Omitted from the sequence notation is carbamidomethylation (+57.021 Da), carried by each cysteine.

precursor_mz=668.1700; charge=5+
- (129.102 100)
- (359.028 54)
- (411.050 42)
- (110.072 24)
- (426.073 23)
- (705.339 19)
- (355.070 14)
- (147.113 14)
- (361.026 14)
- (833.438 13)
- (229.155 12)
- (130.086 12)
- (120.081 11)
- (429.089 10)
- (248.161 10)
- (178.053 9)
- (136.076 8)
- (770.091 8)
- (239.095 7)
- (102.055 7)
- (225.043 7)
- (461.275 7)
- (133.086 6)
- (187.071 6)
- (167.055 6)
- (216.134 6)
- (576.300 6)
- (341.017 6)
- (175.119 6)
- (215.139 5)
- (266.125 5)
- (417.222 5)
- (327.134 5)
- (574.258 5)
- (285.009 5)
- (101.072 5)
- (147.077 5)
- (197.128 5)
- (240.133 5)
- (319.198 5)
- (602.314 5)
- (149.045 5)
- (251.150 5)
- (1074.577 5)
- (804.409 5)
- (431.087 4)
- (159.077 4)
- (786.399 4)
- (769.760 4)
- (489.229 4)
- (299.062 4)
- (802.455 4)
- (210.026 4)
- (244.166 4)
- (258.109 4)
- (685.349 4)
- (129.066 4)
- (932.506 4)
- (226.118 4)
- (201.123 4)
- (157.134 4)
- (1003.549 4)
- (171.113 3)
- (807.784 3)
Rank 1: SSKGELTTLIHQLQEKDKLLAAVKEDAAATK
Est. probability: 90%
Elemental formula: C145H250N40O49
Precursor error: -4.9 ppm
Share of listed intensity explained: 46%
Taxon: Homo sapiens
Observed mass: 3335.814 Da
Residues whose order the peaks leave open: S1-E5, H11-L20
Annotated peaks: 129.102 [y1-H2O] | 110.072 [Imm-H] | 705.339 [y7] | 147.113 [y1] | 833.438 [y8] | 130.086 [y1-NH3] | 248.161 [y2] | 770.091 [y21+++ iso1] | 102.055 [Imm-E] | 461.275 [y5] | 576.300 [y6] | 417.222 [y8++] | 101.072 [Imm-Q] | 147.077 [a2] | 319.198 [y3] | 602.314 [b6] | 1074.577 [y11] | 804.409 [b8] | 786.399 [b8-H2O] | 769.760 [y21+++] | 489.229 [b5] | 802.455 [b22+++] | 258.109 [internal DAA] | 685.349 [b7-H2O] | 932.506 [y9] | 1003.549 [y10]

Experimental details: Origin (species): Homo sapiens. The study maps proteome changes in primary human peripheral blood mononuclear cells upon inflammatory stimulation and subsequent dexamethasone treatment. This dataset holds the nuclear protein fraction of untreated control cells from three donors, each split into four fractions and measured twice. Experimental condition: material: peripheral blood mononuclear cells; treatment: untreated control; extract: nuclear proteins; method: Q Exactive LC-MS/MS. Protein cleavage by trypsin. Fragmentation was carried out by HCD.